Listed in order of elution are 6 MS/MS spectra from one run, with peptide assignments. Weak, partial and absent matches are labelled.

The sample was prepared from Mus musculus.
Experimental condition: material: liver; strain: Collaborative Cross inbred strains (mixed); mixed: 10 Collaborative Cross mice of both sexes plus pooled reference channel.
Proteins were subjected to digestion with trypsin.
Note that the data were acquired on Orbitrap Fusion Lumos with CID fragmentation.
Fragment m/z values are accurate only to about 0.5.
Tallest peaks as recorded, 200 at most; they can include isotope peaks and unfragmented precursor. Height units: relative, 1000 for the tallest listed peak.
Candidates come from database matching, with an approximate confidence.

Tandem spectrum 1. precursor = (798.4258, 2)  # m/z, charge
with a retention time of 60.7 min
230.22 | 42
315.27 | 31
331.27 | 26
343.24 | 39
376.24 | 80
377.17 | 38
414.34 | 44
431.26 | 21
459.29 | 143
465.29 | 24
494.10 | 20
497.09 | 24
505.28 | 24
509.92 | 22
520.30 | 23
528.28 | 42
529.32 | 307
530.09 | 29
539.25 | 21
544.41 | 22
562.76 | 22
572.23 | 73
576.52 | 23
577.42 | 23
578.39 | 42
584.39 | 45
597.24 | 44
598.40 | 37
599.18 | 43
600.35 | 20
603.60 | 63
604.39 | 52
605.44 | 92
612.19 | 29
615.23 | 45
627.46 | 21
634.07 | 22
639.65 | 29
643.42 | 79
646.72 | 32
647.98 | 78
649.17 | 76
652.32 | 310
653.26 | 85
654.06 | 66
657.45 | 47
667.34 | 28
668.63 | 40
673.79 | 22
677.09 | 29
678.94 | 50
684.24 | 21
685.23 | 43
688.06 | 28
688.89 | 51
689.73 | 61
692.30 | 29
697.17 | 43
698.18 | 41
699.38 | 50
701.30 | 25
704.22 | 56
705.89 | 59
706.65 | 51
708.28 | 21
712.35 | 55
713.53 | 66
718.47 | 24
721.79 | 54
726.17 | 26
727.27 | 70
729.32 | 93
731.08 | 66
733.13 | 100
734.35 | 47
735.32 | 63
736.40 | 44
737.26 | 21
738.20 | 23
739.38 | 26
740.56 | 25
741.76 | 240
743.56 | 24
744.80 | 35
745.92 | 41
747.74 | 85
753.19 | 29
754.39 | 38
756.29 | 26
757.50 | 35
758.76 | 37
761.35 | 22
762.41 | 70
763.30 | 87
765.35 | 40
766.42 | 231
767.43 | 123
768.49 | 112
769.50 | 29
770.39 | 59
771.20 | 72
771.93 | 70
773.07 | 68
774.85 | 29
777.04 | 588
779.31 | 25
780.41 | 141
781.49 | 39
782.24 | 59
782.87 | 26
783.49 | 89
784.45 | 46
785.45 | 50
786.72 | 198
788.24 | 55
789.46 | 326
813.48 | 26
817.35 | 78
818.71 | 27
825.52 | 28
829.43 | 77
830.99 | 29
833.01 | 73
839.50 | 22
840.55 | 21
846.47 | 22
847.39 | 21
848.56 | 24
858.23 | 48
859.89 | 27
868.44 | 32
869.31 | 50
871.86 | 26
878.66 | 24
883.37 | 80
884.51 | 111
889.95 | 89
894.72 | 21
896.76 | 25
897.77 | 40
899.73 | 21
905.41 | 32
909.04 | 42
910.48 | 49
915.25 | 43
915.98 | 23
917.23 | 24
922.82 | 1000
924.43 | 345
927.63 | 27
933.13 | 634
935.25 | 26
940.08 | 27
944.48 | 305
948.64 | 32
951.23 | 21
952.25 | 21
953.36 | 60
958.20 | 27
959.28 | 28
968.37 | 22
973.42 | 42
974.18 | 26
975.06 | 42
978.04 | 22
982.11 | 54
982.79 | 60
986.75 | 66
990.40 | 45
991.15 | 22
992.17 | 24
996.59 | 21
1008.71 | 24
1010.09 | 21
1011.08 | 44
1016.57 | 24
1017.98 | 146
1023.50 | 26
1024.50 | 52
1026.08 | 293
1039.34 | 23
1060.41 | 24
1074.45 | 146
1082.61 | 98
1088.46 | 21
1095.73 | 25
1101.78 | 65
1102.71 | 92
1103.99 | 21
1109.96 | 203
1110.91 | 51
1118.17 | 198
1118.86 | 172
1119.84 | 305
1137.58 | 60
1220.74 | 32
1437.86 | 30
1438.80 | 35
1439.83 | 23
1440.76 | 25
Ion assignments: y1 376.24, y2 505.28, y3 652.32, y6 1024.50, y7 1137.58, b2 459.29, b4 643.42, b5 829.43, b6 944.48, b7-NH3 1074.45, a2 431.26, parent-H2O++ 789.46, y3 13C 653.26
Candidates:
1. [TMT6plex]-NDIAWN[Deamidated]FEK[TMT6plex] (0.60)
Measured neutral mass: 1594.837 Da

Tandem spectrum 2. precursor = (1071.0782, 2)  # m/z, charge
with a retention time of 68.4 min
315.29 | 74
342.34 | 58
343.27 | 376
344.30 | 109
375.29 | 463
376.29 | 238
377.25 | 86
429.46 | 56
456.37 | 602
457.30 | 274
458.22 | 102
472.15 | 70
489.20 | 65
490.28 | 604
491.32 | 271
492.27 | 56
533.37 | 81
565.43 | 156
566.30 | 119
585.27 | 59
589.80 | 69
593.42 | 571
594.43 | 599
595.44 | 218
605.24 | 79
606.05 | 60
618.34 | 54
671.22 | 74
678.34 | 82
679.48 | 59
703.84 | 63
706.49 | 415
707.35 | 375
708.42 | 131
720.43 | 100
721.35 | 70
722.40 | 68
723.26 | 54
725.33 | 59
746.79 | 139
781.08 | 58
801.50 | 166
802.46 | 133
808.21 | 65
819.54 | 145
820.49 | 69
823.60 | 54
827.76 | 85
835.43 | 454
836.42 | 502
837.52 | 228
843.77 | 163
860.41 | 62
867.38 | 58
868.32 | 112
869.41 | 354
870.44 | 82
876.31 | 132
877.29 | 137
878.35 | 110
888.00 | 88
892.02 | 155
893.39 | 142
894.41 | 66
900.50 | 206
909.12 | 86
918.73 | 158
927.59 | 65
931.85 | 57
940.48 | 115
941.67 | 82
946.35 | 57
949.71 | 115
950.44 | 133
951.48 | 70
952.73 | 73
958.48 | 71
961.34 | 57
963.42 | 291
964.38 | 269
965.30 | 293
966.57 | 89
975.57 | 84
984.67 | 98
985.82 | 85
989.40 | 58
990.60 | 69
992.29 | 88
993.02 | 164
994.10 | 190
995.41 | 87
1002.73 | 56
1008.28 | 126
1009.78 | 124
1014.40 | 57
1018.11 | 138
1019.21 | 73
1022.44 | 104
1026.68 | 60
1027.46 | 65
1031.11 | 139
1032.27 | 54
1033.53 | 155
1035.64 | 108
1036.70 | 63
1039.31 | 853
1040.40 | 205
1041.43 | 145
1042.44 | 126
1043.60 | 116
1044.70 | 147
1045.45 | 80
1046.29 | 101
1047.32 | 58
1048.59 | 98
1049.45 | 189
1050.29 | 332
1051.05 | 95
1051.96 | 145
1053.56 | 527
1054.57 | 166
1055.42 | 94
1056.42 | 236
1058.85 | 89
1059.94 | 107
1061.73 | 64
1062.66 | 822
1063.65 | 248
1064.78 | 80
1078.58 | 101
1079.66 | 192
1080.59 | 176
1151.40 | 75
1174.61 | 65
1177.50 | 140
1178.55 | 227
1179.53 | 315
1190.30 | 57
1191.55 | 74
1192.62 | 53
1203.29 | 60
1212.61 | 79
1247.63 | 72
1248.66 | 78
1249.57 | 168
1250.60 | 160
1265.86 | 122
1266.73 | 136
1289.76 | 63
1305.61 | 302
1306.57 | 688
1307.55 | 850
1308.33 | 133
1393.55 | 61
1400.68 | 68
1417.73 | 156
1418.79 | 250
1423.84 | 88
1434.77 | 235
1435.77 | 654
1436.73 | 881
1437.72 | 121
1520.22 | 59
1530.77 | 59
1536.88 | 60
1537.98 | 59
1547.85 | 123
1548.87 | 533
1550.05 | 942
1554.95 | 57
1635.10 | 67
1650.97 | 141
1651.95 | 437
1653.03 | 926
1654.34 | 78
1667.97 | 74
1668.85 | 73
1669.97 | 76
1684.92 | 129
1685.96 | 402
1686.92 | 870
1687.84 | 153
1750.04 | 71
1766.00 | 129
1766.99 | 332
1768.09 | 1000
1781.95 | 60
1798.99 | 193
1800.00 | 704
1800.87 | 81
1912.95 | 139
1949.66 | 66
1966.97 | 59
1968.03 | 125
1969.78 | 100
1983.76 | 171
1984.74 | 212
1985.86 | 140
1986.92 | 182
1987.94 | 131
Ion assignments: y3 375.29, y4 490.28, y5 605.24, y7 819.54, y8 876.31, y9 963.42, y10 1062.66, y11 1191.55, y12 1248.66, y13 1305.61, y14 1434.77, y15 1547.85, y16 1684.92, b1 343.27, b2 456.37, b3 593.42, b4 706.49, b5 835.43, b7 949.71, b8 1078.58, b14 1650.97, b15 1766.00, y11-NH3 1174.61, y15-NH3 1530.77, a1 315.29, a3 565.43, y4 13C 491.32, y7 13C 820.49, y10 13C 1063.65, y11 13C 1192.62
Candidates:
1. [TMT6plex]-ILHIEGGEVSGTIDDSIR selected as M+1 (0.99)
Formula: C89[13C]4H155N24[15N]O32
Monoisotopic mass: 2139.1375 Da
Backbone bonds with an ion: 14 of 17
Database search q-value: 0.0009
Taxon: Mus musculus
Measured neutral mass: 2140.142 Da (M+1 peak)

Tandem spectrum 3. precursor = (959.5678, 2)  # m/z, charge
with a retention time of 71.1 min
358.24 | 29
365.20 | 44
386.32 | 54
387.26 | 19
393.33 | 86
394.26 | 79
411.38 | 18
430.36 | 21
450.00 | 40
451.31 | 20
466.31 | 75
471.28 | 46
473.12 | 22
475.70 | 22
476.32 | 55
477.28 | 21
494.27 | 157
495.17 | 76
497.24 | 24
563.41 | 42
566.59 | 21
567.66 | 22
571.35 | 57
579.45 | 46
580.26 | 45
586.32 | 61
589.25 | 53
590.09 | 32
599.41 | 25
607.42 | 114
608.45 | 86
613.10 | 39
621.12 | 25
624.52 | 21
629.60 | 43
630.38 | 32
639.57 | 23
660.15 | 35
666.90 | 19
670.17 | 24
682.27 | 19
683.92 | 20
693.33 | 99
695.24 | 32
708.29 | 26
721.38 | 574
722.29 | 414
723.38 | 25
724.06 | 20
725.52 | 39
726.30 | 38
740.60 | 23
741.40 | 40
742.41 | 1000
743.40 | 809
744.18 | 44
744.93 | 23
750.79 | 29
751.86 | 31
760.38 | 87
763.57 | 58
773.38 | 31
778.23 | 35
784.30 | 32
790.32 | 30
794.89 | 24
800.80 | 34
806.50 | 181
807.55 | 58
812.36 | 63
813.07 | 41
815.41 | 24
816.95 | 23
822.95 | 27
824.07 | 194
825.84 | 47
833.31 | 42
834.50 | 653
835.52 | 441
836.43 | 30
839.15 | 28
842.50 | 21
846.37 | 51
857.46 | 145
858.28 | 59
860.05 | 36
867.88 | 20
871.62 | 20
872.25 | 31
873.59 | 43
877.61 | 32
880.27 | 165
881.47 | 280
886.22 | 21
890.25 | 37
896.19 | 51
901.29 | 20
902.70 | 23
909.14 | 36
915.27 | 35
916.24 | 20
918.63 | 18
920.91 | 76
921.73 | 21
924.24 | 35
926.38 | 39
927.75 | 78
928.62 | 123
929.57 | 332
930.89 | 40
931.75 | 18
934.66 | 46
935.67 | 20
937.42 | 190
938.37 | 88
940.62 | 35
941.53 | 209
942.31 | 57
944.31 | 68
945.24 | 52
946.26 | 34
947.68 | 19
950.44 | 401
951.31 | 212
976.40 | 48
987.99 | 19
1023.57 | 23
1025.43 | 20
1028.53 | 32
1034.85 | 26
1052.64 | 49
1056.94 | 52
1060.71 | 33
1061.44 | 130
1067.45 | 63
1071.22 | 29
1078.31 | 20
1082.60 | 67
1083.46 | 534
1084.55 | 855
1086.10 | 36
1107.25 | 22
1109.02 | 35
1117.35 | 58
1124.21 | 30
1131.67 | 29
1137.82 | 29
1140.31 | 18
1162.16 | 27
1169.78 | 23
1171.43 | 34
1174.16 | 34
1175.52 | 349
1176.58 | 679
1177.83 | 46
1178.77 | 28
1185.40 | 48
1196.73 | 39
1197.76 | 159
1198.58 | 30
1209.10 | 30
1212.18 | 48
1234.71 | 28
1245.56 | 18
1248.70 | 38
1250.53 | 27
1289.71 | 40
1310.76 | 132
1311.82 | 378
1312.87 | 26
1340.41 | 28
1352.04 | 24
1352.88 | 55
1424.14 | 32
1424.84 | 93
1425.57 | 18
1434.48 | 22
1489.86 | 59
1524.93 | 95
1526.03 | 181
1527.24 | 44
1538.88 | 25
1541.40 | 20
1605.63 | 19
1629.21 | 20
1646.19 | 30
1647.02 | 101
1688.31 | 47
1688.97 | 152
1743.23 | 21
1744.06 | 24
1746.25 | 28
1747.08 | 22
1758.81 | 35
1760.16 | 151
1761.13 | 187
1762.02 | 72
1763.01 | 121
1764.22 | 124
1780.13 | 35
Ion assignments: y4 742.41, y5 857.46, y7 1083.46, y8 1196.73, y9 1311.82, y10 1424.84, y11 1526.03, b1 393.33, b2 494.27, b3 607.42, b7 1061.44, b8 1176.58, b9 1289.71, b10 1647.02, b10++ 824.07, b2-H2O 476.32, b3-H2O 589.25, a1 365.20, a2 466.31, a3 579.45, parent-H2O++ 950.44, b2-H2O 13C 477.28, y5 13C 858.28, y9 13C 1312.87
Candidates:
1. [TMT6plex]-YTIN[Deamidated]IPEDLK[TMT6plex]PR (0.90)
Formula: C82[13C]8H146N18[15N]2O25
Monoisotopic mass: 1917.0977 Da
Backbone bonds with an ion: 9 of 11
Taxon: Mus musculus
Measured neutral mass: 1917.121 Da

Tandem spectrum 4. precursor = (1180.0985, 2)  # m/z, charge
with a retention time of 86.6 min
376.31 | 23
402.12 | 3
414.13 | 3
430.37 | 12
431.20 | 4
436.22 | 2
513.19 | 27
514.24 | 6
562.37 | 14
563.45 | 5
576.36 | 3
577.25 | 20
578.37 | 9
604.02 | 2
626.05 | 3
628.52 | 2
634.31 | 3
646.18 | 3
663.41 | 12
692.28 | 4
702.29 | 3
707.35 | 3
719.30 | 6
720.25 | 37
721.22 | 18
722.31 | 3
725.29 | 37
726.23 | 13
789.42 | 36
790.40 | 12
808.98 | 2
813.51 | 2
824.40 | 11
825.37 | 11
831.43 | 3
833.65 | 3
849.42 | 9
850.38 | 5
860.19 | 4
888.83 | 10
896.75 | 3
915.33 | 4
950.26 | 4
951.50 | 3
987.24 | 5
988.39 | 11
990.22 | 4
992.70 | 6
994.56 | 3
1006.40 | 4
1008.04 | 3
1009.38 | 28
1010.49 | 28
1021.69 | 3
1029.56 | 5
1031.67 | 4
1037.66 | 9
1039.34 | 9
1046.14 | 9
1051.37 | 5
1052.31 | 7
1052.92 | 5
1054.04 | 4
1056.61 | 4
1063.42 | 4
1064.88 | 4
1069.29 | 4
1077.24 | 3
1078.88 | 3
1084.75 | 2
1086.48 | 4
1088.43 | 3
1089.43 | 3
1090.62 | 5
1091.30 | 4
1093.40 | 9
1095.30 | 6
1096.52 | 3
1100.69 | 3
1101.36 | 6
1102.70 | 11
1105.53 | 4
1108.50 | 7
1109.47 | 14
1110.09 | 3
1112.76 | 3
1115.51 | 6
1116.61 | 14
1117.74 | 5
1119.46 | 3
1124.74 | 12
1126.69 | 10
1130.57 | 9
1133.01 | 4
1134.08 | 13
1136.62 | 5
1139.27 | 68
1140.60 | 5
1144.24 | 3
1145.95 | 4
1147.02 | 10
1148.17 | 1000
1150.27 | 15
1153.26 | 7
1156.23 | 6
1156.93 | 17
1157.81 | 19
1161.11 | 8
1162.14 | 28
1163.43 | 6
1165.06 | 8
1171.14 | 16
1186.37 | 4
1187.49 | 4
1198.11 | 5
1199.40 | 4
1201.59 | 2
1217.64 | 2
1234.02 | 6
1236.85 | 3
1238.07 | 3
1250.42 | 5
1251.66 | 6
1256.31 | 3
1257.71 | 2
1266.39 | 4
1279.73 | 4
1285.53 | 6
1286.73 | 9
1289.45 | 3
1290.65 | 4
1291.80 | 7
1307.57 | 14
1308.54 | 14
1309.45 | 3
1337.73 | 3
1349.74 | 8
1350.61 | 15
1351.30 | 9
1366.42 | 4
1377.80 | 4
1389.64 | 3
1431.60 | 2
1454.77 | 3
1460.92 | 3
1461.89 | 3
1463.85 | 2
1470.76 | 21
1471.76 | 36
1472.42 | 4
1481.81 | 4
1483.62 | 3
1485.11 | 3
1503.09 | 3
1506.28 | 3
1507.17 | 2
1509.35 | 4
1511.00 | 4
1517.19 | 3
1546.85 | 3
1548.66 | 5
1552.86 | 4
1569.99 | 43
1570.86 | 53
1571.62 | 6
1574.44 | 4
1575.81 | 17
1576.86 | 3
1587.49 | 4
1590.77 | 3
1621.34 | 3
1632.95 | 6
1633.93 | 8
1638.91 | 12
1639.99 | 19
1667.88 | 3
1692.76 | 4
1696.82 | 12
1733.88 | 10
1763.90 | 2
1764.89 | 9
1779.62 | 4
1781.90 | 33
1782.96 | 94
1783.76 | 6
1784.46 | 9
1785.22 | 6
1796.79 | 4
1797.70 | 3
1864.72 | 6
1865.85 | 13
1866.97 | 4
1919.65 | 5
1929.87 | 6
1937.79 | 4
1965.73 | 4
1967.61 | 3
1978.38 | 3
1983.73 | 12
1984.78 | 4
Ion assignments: y1 376.31, y4 720.25, y6 1009.38, y10 1470.76, y11 1569.99, y13 1781.90, b3 577.25, b5 789.42, b3 13C 578.37, y4 13C 721.22, b5 13C 790.40
Candidates:
1. [TMT6plex]-SLM[Oxidation]PDVYQAVC[Carbamidomethyl]EGTWK[TMT6plex] selected as M+1 (0.80)
2. [TMT6plex]-SLM[Oxidation]PDVYQ[Deamidated]AVC[Carbamidomethyl]EGTWK[TMT6plex] (0.10)
Taxon: Mus musculus
Measured neutral mass: 2358.182 Da (M+1 peak)

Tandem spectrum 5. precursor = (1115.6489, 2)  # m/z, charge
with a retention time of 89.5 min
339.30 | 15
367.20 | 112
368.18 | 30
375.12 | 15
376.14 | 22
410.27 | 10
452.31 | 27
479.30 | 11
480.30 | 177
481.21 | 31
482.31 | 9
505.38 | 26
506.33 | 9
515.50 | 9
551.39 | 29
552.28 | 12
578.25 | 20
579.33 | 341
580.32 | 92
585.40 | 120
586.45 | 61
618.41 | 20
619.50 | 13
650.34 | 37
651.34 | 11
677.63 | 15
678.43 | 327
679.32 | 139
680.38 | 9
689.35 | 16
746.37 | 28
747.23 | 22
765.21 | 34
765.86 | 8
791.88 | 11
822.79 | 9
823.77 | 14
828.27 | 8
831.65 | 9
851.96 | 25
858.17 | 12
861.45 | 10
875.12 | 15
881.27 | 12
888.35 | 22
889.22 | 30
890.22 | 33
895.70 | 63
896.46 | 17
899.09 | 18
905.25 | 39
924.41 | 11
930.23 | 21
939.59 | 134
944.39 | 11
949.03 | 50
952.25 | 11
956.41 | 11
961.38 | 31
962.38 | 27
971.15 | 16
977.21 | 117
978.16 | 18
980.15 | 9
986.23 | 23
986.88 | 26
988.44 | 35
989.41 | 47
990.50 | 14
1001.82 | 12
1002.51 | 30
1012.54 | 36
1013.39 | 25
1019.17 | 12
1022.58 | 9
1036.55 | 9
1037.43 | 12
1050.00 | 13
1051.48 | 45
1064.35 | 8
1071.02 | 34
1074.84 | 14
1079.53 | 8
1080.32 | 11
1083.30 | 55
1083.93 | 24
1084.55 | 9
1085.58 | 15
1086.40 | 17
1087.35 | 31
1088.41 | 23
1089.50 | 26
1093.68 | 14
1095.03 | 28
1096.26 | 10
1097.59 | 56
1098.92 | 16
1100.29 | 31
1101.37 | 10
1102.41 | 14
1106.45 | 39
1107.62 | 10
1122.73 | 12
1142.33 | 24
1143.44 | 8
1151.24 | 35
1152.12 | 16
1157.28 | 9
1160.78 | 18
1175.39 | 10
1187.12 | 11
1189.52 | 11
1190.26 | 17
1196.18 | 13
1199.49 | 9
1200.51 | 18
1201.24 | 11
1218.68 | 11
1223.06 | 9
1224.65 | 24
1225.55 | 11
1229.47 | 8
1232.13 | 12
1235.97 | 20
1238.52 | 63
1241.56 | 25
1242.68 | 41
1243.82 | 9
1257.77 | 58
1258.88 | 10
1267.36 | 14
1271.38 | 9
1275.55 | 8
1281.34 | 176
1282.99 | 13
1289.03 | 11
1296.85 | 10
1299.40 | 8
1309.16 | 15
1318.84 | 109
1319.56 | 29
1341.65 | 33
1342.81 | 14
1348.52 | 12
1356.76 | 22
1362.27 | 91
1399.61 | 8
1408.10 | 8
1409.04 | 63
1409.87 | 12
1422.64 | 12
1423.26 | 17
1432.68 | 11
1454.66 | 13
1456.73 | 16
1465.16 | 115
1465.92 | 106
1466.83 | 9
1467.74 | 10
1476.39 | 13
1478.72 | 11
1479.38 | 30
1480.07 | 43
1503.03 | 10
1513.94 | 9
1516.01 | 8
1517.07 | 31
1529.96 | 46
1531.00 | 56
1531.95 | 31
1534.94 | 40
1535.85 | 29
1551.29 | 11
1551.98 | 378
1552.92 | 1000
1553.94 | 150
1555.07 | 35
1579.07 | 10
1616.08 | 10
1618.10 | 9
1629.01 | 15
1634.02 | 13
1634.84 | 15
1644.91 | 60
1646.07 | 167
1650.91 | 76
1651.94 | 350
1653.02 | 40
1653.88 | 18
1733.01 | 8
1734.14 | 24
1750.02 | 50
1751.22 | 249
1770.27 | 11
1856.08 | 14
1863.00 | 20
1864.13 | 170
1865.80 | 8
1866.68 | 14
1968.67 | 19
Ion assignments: y5 585.40, y11 1242.68, y12 1341.65, y14 1552.92, y15 1651.94, y16 1751.22, y17 1864.13, b1 367.20, b2 480.30, b3 579.33, b4 678.43, b12 1517.07, b13 1646.07, y8-NH3 939.59, y10-NH3 1097.59, y11-H2O 1224.65, y14-H2O 1534.94, b10-NH3 1257.77, a2 452.31, a3 551.39, a4 650.34, b1 13C 368.18, b2 13C 481.21, b3 13C 580.32, y5 13C 586.45, b4 13C 679.32, y11-H2O 13C 1225.55, y11 13C 1243.82, b10-NH3 13C 1258.88, y12 13C 1342.81, y14 13C 1553.94, y15 13C 1653.02
Candidates:
1. [TMT6plex]-HLVVPNVQTGQ[Deamidated]LEPLLSR (0.50)
2. [TMT6plex]-HLVVPNVQ[Deamidated]TGQLEPLLSR (0.20)
3. [TMT6plex]-HLVVPNVQTGQLEPLLSR selected as M+1 (0.10)
Measured neutral mass: 2229.283 Da

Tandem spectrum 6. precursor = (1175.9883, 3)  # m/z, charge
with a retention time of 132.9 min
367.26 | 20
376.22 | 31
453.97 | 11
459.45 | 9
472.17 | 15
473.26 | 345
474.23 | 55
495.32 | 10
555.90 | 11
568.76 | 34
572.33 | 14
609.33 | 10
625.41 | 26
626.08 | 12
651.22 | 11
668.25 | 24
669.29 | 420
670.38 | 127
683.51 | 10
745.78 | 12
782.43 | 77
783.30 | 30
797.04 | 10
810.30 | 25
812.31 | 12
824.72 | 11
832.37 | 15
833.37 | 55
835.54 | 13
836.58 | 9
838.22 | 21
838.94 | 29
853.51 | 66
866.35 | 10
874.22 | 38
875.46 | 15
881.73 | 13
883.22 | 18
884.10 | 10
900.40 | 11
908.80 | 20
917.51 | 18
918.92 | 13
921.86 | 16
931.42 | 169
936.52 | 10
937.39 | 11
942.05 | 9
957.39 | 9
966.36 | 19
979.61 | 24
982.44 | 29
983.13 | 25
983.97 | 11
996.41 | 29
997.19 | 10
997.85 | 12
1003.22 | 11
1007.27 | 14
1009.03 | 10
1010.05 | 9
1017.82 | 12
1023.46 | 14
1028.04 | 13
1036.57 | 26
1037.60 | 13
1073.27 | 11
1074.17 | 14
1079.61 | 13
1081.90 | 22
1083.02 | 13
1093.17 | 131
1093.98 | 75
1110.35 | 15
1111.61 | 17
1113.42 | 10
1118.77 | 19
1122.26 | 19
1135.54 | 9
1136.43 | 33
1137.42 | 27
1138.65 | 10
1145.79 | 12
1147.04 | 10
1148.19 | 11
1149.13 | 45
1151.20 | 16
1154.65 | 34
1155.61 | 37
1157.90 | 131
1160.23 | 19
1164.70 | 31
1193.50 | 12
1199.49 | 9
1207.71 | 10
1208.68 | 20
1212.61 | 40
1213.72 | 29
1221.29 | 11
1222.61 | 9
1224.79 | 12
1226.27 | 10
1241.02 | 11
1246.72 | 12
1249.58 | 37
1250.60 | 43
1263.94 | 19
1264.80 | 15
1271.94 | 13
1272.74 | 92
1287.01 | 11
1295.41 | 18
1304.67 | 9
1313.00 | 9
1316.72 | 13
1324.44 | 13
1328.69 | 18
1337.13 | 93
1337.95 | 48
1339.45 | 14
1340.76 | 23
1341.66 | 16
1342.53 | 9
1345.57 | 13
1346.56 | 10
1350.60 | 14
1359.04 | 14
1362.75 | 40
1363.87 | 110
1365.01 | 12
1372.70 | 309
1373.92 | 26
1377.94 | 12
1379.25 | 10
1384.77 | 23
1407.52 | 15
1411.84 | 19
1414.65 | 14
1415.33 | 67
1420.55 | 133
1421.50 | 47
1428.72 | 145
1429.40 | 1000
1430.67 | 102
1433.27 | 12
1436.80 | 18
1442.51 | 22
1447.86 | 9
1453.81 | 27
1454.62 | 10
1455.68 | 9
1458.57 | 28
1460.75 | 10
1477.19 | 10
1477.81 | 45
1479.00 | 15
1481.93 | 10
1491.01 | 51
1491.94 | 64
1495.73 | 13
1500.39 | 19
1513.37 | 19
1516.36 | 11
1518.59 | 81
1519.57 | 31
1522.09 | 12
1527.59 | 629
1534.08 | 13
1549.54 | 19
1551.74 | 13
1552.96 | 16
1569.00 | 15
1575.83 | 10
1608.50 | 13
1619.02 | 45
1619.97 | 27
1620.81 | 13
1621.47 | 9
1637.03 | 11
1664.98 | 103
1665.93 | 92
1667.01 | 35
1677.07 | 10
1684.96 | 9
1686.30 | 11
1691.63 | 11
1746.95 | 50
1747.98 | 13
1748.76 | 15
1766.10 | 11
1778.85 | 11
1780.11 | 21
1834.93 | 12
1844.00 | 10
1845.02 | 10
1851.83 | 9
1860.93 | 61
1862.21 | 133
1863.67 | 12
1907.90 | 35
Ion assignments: y1 376.22, y2 473.26, y4 669.29, y5 782.43, y6 853.51, y7 982.44, y9 1212.61, y10 1340.76, y11 1453.81, y13++ 833.37, y16 1907.90, b9 1136.43, b9++ 568.76, b10 1249.58, b10++ 625.41, b11 1362.75, b15 1746.95, b16 1860.93, b16++ 931.42, b20++ 1157.90, b22++ 1272.74, b24++ 1372.70, b25++ 1429.40, b26++ 1477.81, b27++ 1527.59, b24-H2O++ 1363.87, b23++ or y23-H2O++ 1337.13, b25-H2O++ or b25-NH3++ 1420.55, b27-H2O++ or b27-NH3++ 1518.59, y2 13C 474.23, y4 13C 670.38, y5 13C 783.30, b9 13C 1137.42, y9 13C 1213.72, y10 13C 1341.66, y11 13C 1454.62, b15 13C 1747.98
Candidates:
1. [TMT6plex]-HGLANLTAELLQQGANPN[Deamidated]LQTEEALPVPK[TMT6plex] (0.45)
2. [TMT6plex]-HGLANLTAELLQQGANPNLQ[Deamidated]TEEALPVPK[TMT6plex] (0.45)
Taxon: Mus musculus
Measured neutral mass: 3524.943 Da